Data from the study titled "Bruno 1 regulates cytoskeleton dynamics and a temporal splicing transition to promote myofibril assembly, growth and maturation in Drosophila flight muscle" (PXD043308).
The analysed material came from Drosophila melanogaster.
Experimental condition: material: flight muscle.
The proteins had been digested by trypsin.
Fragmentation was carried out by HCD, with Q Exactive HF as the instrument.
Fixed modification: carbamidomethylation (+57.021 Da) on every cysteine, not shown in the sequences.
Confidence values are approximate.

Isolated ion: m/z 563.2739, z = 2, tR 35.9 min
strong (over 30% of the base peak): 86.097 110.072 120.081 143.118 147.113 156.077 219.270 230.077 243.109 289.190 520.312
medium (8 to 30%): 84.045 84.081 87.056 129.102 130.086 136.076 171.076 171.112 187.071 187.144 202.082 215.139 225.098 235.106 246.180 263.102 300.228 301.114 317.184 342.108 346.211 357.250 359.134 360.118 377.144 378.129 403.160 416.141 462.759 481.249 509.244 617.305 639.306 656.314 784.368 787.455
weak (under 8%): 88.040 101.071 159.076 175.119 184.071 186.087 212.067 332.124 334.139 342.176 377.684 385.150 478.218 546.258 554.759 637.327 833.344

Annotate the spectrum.
156.077 y(1); 110.072 immonium H; 120.081 immonium F; 143.118 a(2); 243.109 y(2); 86.097 immonium L/I; 225.098 y(2)-H2O; 617.305 y(5); 171.112 b(2); 84.045 immonium Q-NH3; 784.368 b(7); 202.082 internal SN; 509.244 b(5); 656.314 b(6); 87.056 immonium N; 481.249 a(5); 554.759 p-NH3²⁺; 377.684 y(6)²⁺; 184.071 internal SN-H2O; 478.218 y(8)²⁺; 101.071 immonium Q; 342.176 y(3)

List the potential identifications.
  GLSNHFQVSH: confident, 99%

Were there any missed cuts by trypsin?
None were missed.

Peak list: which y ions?
y1, y2, y3, y5, y6 and y8.

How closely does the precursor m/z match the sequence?
m/z (calc) = 563.2754; error = -2.7 ppm.

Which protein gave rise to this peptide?
Mitochondrial import receptor subunit TOM40 homolog 1 (Tom40, Q9U4L6), residues 88 to 97.